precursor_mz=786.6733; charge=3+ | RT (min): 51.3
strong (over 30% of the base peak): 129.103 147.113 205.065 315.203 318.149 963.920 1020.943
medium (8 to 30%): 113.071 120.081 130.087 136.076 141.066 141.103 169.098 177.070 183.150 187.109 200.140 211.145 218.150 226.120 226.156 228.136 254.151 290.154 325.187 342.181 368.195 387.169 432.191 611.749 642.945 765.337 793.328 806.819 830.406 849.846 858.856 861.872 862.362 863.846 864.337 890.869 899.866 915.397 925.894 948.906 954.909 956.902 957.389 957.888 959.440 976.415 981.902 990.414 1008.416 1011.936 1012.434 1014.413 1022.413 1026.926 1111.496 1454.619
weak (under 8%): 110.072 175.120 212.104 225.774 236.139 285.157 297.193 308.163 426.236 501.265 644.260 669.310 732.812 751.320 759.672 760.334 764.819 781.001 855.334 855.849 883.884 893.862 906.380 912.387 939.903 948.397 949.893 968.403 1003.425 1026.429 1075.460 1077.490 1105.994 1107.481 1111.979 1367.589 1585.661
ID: M(ox)GINPIMMSAGELESGNAGEPAK plus a calcium ion in place of two protons (+37.947 Da), site not determined, probability 0.90
Neutral mass: 2356.998 Da
Peak identities: 147.113 y1 +K, 218.150 y2 +A, 315.203 y3 +P, 501.265 y5 +GE, 830.406 y9, 959.440 y10 +E, 1367.589 y14, 1454.619 y15 +S, 1585.661 y16 +M, 793.328 y16^2, 858.856 y17^2 +M, 915.397 y18^2 +I, 963.920 y19^2 +P, 1020.943 y20^2 +N, 1077.490 y21^2 +I, 1105.994 y22^2 +G, 205.065 b2 +M(ox)G, 318.149 b3 +I, 432.191 b4 +N, 129.103 y1-H2O, 130.087 y1-NH3, 200.140 y2-H2O, 297.193 y3-H2O, 426.236 y4-H2O, 669.310 y7-NH3, 611.749 y12-NH3^2, 849.846 y17-H2O^2, 906.380 y18-H2O^2, 954.909 y19-H2O^2, 1011.936 y20-H2O^2, 1012.434 y20-NH3^2, 141.066 b2-CH4SO, 254.151 b3-CH4SO, 368.195 b4-CH4SO, 177.070 a2, 290.154 a3, 781.001 parent-NH3^3, 141.103 internal PA-CO, 169.098 internal PA, 183.150 internal PI-CO, 211.145 internal PI, 212.104 internal NP, 228.136 internal IN, 285.157 internal GIN, 325.187 internal INP

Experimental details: Origin (species): Triticum aestivum. Conditions of this sample: material: protoplasts; genotype: transient expression of TaSGT1-GFP; treatment: bait TaSGT1-GFP; time: 16 h after transfection; extract: immunoprecipitation eluate. Protein cleavage by trypsin. Fragmentation was carried out by HCD.